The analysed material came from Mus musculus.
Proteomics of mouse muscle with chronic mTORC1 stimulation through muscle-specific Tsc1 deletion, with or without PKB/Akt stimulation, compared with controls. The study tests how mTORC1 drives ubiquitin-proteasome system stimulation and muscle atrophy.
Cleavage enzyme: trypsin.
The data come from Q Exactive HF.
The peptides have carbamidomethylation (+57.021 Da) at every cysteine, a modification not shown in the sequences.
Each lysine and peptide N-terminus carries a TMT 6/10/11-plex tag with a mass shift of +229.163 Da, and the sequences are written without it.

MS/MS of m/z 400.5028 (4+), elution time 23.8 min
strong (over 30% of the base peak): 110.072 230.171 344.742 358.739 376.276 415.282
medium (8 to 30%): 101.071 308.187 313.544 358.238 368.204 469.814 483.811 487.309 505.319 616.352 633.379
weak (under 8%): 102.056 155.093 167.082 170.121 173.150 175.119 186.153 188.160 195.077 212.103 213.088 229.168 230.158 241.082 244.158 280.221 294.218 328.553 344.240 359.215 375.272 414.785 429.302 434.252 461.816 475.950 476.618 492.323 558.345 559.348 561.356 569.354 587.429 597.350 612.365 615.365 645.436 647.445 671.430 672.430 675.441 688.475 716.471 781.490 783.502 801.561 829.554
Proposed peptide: KEIHQEK
ID confidence: 99%
Modified residues: only the fixed ones | Formula: C63[13C]12H126N15[15N]3O19 | Matched intensity: 70% | Cleavages seen: 6 of 6 | From protein: Triadin (Trdn, E9Q9K5) | Protein positions: 142-148 | Residues the ladder does not order: none
Assigned peaks:
101.071  imm(Q)
102.056  imm(E)
110.072  imm(H)
230.171  intact tag
244.158  y2-H2O^2+
294.218  b1^2+
308.187  y3-H2O^2+
358.739  b2^2+
376.276  y1
415.282  b3^2+
483.811  b4^2+
487.309  y2-H2O
505.319  y2
587.429  b1
612.365  b6^2+
615.365  y3-H2O
616.352  y3-NH3
633.379  y3
688.475  a2
716.471  b2
801.561  a3
829.554  b3